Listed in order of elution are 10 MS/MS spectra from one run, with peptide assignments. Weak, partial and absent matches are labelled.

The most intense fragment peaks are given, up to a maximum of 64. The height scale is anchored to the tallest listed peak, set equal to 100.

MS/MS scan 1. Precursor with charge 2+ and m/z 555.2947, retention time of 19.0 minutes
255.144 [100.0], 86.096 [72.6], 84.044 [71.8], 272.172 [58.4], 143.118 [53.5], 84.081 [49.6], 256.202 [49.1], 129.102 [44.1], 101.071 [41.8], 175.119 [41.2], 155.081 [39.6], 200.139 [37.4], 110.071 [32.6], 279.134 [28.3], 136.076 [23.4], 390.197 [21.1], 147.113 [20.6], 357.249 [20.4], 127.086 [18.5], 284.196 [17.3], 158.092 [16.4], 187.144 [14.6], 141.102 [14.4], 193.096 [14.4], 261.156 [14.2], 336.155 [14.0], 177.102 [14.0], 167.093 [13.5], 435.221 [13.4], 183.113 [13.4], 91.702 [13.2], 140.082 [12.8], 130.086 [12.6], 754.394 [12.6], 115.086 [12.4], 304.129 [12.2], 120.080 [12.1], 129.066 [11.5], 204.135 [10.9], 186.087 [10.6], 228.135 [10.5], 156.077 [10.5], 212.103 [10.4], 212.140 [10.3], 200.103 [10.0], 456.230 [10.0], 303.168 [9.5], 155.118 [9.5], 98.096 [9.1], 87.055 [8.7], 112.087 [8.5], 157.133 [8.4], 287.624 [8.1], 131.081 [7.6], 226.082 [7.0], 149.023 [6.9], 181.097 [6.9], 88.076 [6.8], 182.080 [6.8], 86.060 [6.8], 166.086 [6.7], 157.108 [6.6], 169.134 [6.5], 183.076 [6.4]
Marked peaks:
147.113,y_1 +K
261.156,y_2 +N
754.394,y_6
228.135,b_2 +QV
129.102,y_1-18
130.086,y_1-17
101.071,a_1
200.139,a_2
84.044,Imm-E-18
84.081,Imm-K-17
87.055,Imm-N
110.071,Imm-H
112.087,Imm-R-17
Possible peptides:
1. QVQEARHNK	25%
2. NLQAQVSH(+57.02)R	20%
3. anything else	55%

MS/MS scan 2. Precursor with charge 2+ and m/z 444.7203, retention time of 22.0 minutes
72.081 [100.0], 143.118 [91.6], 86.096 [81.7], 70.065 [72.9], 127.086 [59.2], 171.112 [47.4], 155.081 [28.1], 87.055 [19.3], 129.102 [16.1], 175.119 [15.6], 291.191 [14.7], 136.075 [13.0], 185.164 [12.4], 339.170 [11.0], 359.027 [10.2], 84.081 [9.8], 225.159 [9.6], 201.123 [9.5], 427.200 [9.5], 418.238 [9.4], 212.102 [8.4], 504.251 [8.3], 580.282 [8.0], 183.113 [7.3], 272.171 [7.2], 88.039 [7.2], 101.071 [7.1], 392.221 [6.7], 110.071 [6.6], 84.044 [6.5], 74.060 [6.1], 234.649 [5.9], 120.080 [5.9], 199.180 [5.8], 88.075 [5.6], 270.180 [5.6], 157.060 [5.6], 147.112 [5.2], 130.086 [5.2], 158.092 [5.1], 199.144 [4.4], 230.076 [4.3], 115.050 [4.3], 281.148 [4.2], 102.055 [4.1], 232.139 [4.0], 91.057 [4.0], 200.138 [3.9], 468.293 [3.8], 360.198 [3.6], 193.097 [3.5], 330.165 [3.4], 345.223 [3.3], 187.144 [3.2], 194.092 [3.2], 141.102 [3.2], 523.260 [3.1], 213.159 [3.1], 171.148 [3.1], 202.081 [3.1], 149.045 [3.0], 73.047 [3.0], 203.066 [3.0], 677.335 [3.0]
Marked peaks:
175.119,y_1 +R
523.260,y_4 +SNF
580.282,y_5 +G
677.335,y_6 +P
339.170,y_6^2+
155.081,b_2 +GP
212.102,b_3 +G
158.092,y_1-17
330.165,y_6-18^2+
194.092,b_3-18
127.086,a_2
70.065,Imm-P
87.055,Imm-N
120.080,Imm-F
Possible peptides:
1. GPGPGSNFR	70%
2. anything else	30%

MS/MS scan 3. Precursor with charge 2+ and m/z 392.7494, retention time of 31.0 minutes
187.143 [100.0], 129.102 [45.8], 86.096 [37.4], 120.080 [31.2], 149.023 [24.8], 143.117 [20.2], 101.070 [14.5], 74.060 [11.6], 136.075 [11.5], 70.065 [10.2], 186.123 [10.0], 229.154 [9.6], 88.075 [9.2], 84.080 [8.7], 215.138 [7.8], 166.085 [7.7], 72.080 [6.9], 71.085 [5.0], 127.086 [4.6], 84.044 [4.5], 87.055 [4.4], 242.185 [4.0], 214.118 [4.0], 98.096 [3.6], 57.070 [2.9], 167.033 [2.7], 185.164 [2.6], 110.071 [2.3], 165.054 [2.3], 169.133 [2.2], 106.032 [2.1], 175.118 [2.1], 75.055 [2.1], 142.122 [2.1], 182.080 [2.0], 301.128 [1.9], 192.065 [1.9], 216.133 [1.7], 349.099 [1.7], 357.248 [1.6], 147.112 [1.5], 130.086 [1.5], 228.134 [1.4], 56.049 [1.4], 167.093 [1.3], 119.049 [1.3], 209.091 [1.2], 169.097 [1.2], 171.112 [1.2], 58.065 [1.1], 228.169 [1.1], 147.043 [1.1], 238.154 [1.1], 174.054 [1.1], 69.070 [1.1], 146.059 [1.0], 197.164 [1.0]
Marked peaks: no ion series assigned
Possible peptides: unidentified

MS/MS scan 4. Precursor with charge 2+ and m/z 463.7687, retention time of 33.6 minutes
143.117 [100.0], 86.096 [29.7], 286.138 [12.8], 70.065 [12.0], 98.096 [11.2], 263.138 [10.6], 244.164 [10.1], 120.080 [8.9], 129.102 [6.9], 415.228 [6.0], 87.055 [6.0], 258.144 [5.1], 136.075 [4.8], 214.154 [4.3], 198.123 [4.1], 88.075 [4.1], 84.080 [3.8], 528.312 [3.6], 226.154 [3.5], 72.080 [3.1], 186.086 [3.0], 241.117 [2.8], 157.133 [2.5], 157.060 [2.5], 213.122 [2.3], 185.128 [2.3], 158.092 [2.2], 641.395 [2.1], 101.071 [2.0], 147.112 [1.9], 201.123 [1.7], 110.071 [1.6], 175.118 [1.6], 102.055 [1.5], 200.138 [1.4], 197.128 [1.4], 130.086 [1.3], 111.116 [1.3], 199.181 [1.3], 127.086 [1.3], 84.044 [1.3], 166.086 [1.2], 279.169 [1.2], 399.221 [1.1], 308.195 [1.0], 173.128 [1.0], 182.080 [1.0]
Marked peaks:
147.112,y_1 +K
244.164,y_2 +P
415.228,y_4 +GN
528.312,y_5 +L
641.395,y_6 +L
286.138,b_2 +(+57.02)-LD
399.221,b_3 +L
129.102,y_1-18
130.086,y_1-17
226.154,y_2-18
143.117,a_1
258.144,a_2
70.065,Imm-P
84.080,Imm-K-17
86.096,Imm-L/I
87.055,Imm-N
Possible peptides:
1. (+57.02)-LDLLGNPK	70%
2. anything else	30%

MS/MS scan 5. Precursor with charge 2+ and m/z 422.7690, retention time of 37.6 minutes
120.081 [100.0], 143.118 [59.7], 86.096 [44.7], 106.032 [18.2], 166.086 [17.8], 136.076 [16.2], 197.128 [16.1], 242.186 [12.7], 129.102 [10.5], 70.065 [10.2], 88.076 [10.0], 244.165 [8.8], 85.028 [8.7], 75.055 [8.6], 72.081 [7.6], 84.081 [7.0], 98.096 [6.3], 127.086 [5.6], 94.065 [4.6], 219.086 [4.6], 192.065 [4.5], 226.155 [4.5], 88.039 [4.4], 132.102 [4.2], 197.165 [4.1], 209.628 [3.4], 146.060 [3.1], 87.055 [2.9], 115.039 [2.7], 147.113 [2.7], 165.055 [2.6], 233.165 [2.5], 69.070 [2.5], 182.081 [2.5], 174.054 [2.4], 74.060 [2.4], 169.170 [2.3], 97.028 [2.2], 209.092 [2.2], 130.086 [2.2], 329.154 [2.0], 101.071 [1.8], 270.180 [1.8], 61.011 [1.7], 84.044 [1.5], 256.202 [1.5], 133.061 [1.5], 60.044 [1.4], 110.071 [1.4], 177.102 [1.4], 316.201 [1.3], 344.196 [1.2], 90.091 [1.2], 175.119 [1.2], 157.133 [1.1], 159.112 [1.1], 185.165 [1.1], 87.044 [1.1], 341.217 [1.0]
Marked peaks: no ion series assigned
Possible peptides: no peptide assigned

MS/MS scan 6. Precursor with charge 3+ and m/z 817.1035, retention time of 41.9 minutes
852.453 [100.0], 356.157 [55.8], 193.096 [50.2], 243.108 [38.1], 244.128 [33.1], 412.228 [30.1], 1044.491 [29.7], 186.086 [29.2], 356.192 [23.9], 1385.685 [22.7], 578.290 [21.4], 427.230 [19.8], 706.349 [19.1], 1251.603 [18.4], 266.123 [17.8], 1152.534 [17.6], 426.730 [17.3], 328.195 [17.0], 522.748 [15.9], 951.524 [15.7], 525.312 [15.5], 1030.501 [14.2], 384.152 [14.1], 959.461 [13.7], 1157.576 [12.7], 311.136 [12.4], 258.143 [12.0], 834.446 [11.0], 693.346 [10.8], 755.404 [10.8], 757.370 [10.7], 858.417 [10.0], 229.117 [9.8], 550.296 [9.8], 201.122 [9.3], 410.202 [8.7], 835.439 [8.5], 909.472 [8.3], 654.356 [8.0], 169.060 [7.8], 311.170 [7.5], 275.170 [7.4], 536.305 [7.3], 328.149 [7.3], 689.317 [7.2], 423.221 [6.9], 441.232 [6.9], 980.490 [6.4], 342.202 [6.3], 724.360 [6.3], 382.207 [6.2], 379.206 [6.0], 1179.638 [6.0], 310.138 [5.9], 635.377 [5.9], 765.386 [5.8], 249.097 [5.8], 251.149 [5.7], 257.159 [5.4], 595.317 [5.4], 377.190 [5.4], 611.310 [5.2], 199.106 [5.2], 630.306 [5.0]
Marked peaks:
275.170,y_2 +QK
412.228,y_3 +H
525.312,y_4 +I
654.356,y_5 +E
755.404,y_6 +T
852.453,y_7 +P
426.730,y_7^2+
951.524,y_8 +V
1179.638,y_10 +DI
186.086,b_2 +(+57.02)-AG
243.108,b_3 +G
356.192,b_4 +L
427.230,b_5 +A
1044.491,b_11
522.748,b_11^2+
1157.576,b_12 +I
1385.685,b_14 +LD
693.346,b_14^2+
257.159,y_2-18
258.143,y_2-17
834.446,y_7-18
611.310,b_7-18
328.195,a_4
199.106,internal-PT
201.122,internal-DI-28
229.117,internal-DI
244.128,internal-DK
251.149,internal-IH
266.123,internal-HQ
310.138,internal-PTE-18
328.149,internal-PTE
342.202,internal-DIL
379.206,internal-IHQ
441.232,internal-PTEI
578.290,internal-PTEIH
706.349,internal-PTEIHQ
Possible peptides:
1. (+57.02)-AGGLATTGDKDILDIVPTEIHQK	70%
2. anything else	30%

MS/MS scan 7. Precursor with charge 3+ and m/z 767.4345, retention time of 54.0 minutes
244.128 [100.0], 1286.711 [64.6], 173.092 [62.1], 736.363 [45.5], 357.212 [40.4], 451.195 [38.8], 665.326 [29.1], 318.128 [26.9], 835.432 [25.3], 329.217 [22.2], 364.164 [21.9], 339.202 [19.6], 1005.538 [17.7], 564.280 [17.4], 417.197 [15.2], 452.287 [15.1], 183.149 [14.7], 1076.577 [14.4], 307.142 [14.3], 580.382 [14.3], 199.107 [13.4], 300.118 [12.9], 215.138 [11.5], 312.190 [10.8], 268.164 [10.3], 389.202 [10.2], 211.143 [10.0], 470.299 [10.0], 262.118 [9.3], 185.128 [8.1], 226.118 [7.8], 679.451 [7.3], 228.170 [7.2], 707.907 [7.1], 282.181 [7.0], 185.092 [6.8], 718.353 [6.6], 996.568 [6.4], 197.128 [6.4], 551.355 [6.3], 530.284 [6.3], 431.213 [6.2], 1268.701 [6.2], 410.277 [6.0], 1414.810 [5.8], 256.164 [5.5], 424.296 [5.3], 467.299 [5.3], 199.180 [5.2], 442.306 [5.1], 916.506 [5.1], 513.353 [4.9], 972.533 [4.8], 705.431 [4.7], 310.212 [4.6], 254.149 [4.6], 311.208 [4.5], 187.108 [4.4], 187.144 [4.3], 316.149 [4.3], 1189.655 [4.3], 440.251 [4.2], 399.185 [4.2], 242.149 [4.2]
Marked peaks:
307.142,y_2 +C(+57.02)K
364.164,y_3 +G
451.195,y_4 +S
564.280,y_5 +L
665.326,y_6 +T
736.363,y_7 +A
835.432,y_8 +V
1005.538,y_10 +GL
1076.577,y_11 +A
1189.655,y_12 +I
1286.711,y_13 +P
1414.810,y_14 +K
707.907,y_14^2+
173.092,b_2 +TA
244.128,b_3 +A
357.212,b_4 +L
470.299,b_5 +I
718.353,y_7-18
1268.701,y_13-18
226.118,b_3-18
339.202,b_4-18
452.287,b_5-18
996.568,b_10-18
329.217,a_4
183.149,internal-PI-28
185.128,internal-AL
187.144,internal-IT-28
197.128,internal-IT-18
211.143,internal-PI
215.138,internal-IT
228.170,internal-VK
242.149,internal-IAG
256.164,internal-AAL
282.181,internal-PIA
300.118,internal-TTD-18
316.149,internal-TDV
318.128,internal-TTD
410.277,internal-KPIA
417.197,internal-TTDV
431.213,internal-ITTD
440.251,internal-DVKP
551.355,internal-PIAGLV
Possible peptides:
1. TAALITTDVKPIAGLVATLSGC(+57.02)K	99%

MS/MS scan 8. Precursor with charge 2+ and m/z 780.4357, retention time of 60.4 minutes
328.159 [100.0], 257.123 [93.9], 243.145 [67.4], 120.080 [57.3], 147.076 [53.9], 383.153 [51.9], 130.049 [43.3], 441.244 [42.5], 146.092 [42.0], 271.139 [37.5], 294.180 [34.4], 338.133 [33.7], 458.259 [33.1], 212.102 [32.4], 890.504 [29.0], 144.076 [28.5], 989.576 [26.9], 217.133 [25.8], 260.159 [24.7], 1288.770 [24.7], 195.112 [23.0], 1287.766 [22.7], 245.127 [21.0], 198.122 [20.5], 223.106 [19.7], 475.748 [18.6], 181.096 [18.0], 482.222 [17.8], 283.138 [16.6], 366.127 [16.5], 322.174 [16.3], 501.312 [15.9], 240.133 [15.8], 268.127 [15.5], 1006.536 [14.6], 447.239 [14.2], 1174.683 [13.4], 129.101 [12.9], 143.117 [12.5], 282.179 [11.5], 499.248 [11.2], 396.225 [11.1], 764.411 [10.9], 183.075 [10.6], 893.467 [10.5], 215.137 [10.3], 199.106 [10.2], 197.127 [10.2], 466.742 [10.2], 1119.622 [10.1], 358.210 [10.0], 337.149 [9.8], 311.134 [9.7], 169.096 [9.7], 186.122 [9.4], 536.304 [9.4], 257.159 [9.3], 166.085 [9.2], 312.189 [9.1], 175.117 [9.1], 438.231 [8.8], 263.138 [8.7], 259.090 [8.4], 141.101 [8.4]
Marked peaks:
294.180,y_2 +FK
536.304,y_4 +EI
764.411,y_6 +VE
1006.536,y_8 +LE
1119.622,y_9 +L
257.123,b_2 +(+57.02)-AQ
328.159,b_3 +A
441.244,b_4 +L
129.101,y_1-18
438.231,y_7-18^2+
311.134,b_3-17
120.080,Imm-F
Possible peptides:
1. (+57.02)-AQALLLEVEEIFK	75%
2. anything else	25%

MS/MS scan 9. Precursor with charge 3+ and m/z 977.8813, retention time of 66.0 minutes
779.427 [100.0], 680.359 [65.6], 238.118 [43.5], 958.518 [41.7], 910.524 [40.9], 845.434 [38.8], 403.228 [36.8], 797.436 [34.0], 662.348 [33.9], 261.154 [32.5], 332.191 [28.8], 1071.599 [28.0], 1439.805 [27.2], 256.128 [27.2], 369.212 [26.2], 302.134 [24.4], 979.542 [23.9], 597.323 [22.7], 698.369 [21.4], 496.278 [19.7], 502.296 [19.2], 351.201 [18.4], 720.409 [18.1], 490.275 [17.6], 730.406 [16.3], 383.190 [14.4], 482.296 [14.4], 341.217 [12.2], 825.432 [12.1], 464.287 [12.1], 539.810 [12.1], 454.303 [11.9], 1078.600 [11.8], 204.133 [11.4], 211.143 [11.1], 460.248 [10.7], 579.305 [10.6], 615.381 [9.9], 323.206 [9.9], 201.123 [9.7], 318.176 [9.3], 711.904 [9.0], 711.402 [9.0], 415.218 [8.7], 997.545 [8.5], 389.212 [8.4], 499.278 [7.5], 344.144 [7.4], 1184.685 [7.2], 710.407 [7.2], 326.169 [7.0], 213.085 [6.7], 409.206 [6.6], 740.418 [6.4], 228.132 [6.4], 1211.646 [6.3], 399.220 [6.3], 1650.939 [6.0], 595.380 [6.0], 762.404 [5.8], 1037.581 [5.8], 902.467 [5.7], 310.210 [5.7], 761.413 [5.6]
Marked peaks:
204.133,y_2 +GK
261.154,y_3 +G
332.191,y_4 +A
403.228,y_5 +A
502.296,y_6 +V
615.381,y_7 +I
730.406,y_8 +D
845.434,y_9 +D
958.518,y_10 +L
1071.599,y_11 +L
1184.685,y_12 +L
1439.805,y_15 +PGT
720.409,y_15^2+
383.190,b_3 +(+57.02)-LPD
496.278,b_4 +L
597.323,b_5 +T
698.369,b_6 +T
797.436,b_7 +V
910.524,b_8 +I
997.545,b_9 +S
1211.646,b_11 +VD
711.402,y_15-18^2+
680.359,b_6-18
779.427,b_7-18
979.542,b_9-18
1078.600,b_10-18
201.123,internal-TV
211.143,internal-PL
213.085,internal-PD
238.118,internal-PGT-18
256.128,internal-PGT
302.134,internal-SVD
326.169,internal-PDL
344.144,internal-LDD
369.212,internal-LPGT
399.220,internal-DIVA
415.218,internal-ISVD
482.296,internal-PGTLL
595.380,internal-PGTLLL
711.904,y_15-18^2+ M+1
Possible peptides:
1. (+57.02)-LPDLTTVISVDAPLPGTLLLDDIVAAGGK	70%
2. anything else	30%

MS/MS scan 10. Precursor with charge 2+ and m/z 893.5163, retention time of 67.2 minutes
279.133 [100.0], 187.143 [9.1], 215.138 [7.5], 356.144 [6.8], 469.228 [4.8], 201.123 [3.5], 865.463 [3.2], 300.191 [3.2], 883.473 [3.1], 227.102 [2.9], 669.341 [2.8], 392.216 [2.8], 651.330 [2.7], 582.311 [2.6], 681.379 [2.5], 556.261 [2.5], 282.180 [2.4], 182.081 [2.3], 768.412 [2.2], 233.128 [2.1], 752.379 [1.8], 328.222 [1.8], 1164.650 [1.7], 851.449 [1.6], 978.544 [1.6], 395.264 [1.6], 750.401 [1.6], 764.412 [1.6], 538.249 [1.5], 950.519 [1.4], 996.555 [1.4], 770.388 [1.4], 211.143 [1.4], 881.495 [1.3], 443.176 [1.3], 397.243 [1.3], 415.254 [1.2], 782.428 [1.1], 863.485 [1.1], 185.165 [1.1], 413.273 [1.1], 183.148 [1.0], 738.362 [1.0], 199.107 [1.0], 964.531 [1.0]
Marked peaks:
182.081,y_1 +Y
279.133,y_2 +P
392.216,y_3 +I
215.138,b_2 +TL
328.222,b_3 +L
415.254,b_4 +S
770.388,b_7 +PEE
883.473,b_8 +I
996.555,b_9 +L
397.243,b_4-18
752.379,b_7-18
865.463,b_8-18
978.544,b_9-18
1164.650,b_11-18
187.143,a_2
183.148,internal-IP-28
199.107,internal-PE-28
201.123,internal-LS
211.143,internal-IP
227.102,internal-PE
282.180,internal-LVS-18
300.191,internal-LVS
356.144,internal-PEE
413.273,internal-ILVS
443.176,internal-SPEE
469.228,internal-PEEI
582.311,internal-PEEIL
681.379,internal-PEEILV
Possible peptides:
1. TLLSPEEILVSIVIPY	99%

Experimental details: Digestion of the proteins employed trypsin. Acquired with HCD fragmentation.